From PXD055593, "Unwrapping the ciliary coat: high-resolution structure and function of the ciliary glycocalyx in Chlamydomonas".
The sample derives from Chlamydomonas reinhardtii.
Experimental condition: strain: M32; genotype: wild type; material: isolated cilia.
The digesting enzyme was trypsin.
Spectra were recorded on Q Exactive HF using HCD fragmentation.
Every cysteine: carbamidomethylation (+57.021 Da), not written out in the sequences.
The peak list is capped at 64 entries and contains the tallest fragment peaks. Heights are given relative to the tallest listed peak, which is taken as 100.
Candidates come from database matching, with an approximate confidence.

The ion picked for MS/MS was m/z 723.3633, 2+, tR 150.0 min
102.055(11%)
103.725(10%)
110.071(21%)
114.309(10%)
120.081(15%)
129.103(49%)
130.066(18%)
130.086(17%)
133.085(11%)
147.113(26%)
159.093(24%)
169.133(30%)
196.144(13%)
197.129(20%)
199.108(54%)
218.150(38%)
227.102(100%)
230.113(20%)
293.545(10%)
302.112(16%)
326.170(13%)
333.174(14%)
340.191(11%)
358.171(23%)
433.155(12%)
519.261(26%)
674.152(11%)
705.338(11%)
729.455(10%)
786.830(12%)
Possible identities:
  VPELTQQMWDAK (99%)
Modifications: none; Calculated monoisotopic mass: 1444.7021 Da; Mass error: +6.9 ppm; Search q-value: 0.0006; Organism: Chlamydomonas reinhardtii; Cleavage: one end was not made by the enzyme; Residues whose order the peaks leave open: V1-P2, L4-M8
Fragment annotation:
- 102.055: imm E
- 129.103: y1-H2O+
- 130.086: y1-NH3+
- 147.113: y1+
- 159.093: imm W
- 169.133: a2+
- 197.129: b2+
- 218.150: y2+
- 326.170: b3+
- 333.174: y3+
- 358.171: int(TQQ)
- 433.155: int(MWD)
- 519.261: y4+